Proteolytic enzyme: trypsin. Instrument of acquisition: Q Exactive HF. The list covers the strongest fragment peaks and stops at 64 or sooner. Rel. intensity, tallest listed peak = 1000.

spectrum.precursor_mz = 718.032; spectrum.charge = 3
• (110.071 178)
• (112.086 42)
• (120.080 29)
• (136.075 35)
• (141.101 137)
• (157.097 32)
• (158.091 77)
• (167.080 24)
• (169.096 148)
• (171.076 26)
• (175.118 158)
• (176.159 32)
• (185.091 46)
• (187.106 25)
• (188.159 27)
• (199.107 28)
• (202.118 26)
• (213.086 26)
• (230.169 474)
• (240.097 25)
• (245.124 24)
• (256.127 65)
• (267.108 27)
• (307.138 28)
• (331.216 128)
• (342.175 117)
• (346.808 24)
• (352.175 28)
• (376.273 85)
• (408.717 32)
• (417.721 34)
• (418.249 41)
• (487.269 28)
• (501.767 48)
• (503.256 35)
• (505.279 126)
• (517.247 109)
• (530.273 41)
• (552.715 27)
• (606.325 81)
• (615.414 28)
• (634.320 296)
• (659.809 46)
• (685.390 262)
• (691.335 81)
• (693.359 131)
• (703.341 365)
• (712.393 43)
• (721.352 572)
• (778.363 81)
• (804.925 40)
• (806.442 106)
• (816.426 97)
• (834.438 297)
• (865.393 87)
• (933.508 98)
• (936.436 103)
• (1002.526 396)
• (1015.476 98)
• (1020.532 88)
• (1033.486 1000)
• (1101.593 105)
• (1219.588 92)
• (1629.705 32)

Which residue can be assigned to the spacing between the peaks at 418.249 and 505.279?
It works out to 87.030, which fits serine (S) (residue mass 87.032).

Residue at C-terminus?
Arginine, i.e. R.

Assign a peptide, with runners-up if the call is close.
(tmt)-TSSESIVSVPASSTSGSPSR
Confidence: very high, 99%

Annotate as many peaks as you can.
1033.486 [y(11)] | 721.352 [b(5)] | 230.169 [intact tag] | 1002.526 [b(8)-H2O] | 703.341 [b(5)-H2O] | 834.438 [b(6)] | 634.320 [b(4)] | 175.118 [y(1)] | 169.096 [internal-PA] | 141.101 [internal-PA-CO] | 693.359 [a(5)] | 331.216 [b(1)] | 505.279 [b(3)] | 342.175 [y(3)-NH3] | 517.247 [y(11)²⁺] | 806.442 [a(6)] | 1101.593 [b(9)-H2O] | 936.436 [y(10)] | 1015.476 [y(11)-H2O] | 933.508 [b(7)] | 816.426 [b(6)-H2O] | 1219.588 [y(13)] | 1020.532 [b(8)] | 865.393 [y(9)] | 691.335 [y(7)] | 606.325 [a(4)] | 778.363 [y(8)] | 158.091 [y(1)-NH3] | 256.127 [internal-PAS] | 185.091 [internal-SP] | 112.086 [immonium R-NH3] | 418.249 [b(2)] | 503.256 [y(5)] | 157.097 [internal-SP-CO] | 487.269 [b(3)-H2O] | 187.106 [internal-VS] | 167.080 [internal-SP-H2O] | 245.124 [y(2)-NH3]

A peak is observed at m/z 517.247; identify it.
The peak at m/z 517.247 comes from y(11)²⁺, that is, the last 11 residues (PASSTSGSPSR), charge 2+.